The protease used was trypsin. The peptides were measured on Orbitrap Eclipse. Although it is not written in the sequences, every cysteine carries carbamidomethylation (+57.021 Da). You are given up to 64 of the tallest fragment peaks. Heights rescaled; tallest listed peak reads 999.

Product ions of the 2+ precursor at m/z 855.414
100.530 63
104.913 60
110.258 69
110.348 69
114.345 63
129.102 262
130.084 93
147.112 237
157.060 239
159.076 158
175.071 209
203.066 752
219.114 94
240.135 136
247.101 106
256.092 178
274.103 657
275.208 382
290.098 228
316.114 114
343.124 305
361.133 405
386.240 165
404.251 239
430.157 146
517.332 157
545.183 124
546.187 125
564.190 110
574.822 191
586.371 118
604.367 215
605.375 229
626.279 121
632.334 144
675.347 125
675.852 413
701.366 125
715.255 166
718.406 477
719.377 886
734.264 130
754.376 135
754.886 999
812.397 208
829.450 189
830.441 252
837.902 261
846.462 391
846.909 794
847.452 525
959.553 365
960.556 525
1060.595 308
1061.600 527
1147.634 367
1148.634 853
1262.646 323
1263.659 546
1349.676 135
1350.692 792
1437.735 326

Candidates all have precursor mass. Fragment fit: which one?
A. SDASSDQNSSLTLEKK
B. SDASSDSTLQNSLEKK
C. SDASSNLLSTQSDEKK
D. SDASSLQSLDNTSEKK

B

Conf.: confident, 99%
Annotated peaks: 129.102 y1-H2O; 130.084 y1-NH3; 147.112 y1; 159.076 int(AS); 175.071 a2; 203.066 b2; 256.092 b3-H2O; 274.103 b3; 275.208 y2; 290.098 int(SSD); 343.124 b4-H2O; 361.133 b4; 386.240 y3-H2O; 404.251 y3; 430.157 b5-H2O; 517.332 y4; 545.183 b6-H2O; 604.367 y5; 675.347 y12^2; 718.406 y6; 754.376 y14^2; 829.450 y7-NH3; 846.462 y7; 846.909 parent-NH3^2; 959.553 y8; 1060.595 y9; 1147.634 y10; 1262.646 y11; 1349.676 y12